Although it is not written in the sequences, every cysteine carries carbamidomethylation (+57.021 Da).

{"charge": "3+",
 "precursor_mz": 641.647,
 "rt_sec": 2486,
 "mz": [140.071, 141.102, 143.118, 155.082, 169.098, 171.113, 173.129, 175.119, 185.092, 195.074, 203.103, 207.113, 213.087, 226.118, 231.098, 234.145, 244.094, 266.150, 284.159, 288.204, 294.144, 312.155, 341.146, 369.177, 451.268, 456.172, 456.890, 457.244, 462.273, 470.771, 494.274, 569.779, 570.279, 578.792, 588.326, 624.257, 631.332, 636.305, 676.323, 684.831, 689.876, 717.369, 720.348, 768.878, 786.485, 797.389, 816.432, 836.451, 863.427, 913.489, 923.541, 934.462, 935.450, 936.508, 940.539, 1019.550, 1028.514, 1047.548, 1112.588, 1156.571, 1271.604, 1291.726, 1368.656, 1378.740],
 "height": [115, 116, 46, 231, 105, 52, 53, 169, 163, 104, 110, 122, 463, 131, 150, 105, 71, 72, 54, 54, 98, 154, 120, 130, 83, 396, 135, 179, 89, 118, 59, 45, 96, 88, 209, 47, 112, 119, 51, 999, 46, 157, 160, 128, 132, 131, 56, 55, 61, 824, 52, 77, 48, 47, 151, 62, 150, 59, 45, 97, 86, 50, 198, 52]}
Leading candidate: ETVGPAPDQDPVEHYLR, firm, 99%
Cleavages seen: 15 of 16
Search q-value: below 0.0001
Protein: Heptaprenyl diphosphate synthase component II (HEPPP synthase subunit 2) (FRAAL1046, Q0RRV4)
Residues: 117-133
Peaks accounted for:
ion	m/z
internal PA-CO	141.102
internal GP	155.082
internal PA	169.098
y1	175.119
a2	203.103
b2-H2O	213.087
internal GPA	226.118
b2	231.098
internal DQ	244.094
internal PAP	266.150
y2	288.204
b3-H2O	312.155
internal PDQ	341.146
b4-H2O	369.177
y3	451.268
internal PDQD	456.172
y7 2+	457.244
y9-NH3 2+	570.279
y9 2+	578.792
y4	588.326
y10 2+	636.305
y11-NH3 2+	676.323
y11 2+	684.831
y5	717.369
y12 2+	720.348
y13 2+	768.878
y14 2+	797.389
y6	816.432
y7	913.489
y8	1028.514
y9	1156.571
y10	1271.604
y11	1368.656

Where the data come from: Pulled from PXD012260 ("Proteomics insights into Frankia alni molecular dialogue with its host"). Sample organism: Frankia alni ACN14a. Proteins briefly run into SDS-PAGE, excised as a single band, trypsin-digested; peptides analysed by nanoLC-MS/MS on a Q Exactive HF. Experimental condition: strain: ACN14a. Proteolytic enzyme: trypsin.